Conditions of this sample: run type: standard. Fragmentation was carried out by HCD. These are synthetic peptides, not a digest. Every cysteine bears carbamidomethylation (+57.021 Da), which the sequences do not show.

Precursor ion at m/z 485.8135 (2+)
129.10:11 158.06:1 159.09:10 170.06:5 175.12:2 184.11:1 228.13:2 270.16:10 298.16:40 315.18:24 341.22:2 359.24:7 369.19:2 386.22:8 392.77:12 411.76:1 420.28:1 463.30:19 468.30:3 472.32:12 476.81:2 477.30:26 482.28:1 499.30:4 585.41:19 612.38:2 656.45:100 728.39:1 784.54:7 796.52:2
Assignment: WKALIAIR (confidence 0.99)
Modifications: none
Chemical formula: C47H79N13O9
Monoisotopic mass: 969.6124 Da
Error: +0.1 ppm
Bonds covered: 6 of 7
Precursor neutral mass: 969.612 Da
Residues whose order the peaks leave open: A6-I7
Fragment ions:
656.45	y6
298.16	b2-NH3
477.30	parent-NH3²⁺
315.18	b2
585.41	y5
472.32	y4
392.77	y7²⁺
159.09	Imm-W
386.22	b3
784.54	y7
359.24	y3
499.30	b4
612.38	b5
175.12	y1
369.19	b3-NH3
476.81	parent-H2O²⁺
482.28	b4-NH3